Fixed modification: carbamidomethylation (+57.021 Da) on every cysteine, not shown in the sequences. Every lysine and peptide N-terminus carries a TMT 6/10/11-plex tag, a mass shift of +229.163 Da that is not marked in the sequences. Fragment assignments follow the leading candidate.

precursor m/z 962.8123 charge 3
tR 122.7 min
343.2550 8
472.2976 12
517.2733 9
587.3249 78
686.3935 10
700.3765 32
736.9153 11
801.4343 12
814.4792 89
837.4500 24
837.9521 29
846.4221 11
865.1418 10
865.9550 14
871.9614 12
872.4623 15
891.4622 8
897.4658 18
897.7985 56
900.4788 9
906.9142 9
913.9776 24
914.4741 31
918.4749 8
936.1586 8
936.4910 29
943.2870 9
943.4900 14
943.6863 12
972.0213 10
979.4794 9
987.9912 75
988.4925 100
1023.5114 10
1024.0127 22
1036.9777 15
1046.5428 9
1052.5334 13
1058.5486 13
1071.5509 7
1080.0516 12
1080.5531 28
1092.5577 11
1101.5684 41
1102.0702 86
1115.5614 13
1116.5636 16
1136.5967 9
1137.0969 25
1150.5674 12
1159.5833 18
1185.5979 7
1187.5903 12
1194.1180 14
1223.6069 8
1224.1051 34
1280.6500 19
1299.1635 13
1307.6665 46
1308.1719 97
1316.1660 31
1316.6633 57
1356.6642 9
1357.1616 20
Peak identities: 343.2550: b1, 472.2976: b2, 517.2733: y4, 587.3249: b3, 686.3935: b4, 736.9153: b9-H3PO4++, 801.4343: b10-H3PO4++, 814.4792: y7, 837.4500: y12++, 837.9521: y12++ M+1, 846.4221: b5, 865.9550: b11-H3PO4++, 871.9614: y13-H3PO4++, 872.4623: y13-H3PO4++ M+1, 972.0213: y15-H3PO4++, 987.9912: b13-H3PO4++, 988.4925: b13-H3PO4++ M+1, 1023.5114: b14-H3PO4++, 1024.0127: b14-H3PO4++ M+1, 1036.9777: b13++, 1046.5428: b7, 1058.5486: y9, 1080.0516: b15-H3PO4++, 1080.5531: b15-H3PO4++ M+1, 1101.5684: y17-H3PO4++, 1102.0702: y17-H3PO4++ M+1, 1115.5614: b8-H3PO4, 1116.5636: b8-H3PO4 M+1, 1136.5967: b16-H3PO4++, 1150.5674: y17++, 1187.5903: y10, 1223.6069: y19-H3PO4++, 1307.6665: b19-H3PO4++, 1308.1719: b19-H3PO4++ M+1, 1356.6642: b19++, 1357.1616: b19++ M+1
Rank 1: IEDVCSLS[Phospho]KEEEDALINIDR [probable]
Modified residues: phosphorylation on S8; Formula: C113[13C]8H203N28[15N]2O46PS; Calculated monoisotopic mass: 2885.4135 Da; Intensity explained: 65%; Bonds covered: 12 of 19; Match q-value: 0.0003; Protein: Uncharacterized protein (PF3D7_0606000, C6KSQ8); Residues: 730-749; Observed mass: 2885.415 Da; Order not shown by the fragments: S6-L7, K9-E10, E12-D13, A14-I16, N17-D19

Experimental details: Sample origin: Plasmodium falciparum 3D7. Conditions of this sample: strain: 3D7 DiCre PP7-HA:loxP; material: schizonts (saponin-lysed parasite pellet); medium: RPMI 1640 with Albumax II in human erythrocytes; extract: SMOAC phosphopeptide enrichment, basic reversed-phase fractionation; tmt channels: vehicle (DMSO) vs rapamycin-induced PP7 disruption, 5 each; fraction: fraction 4. Digestion: trypsin. Instrument: Orbitrap Eclipse (fragmentation by CID).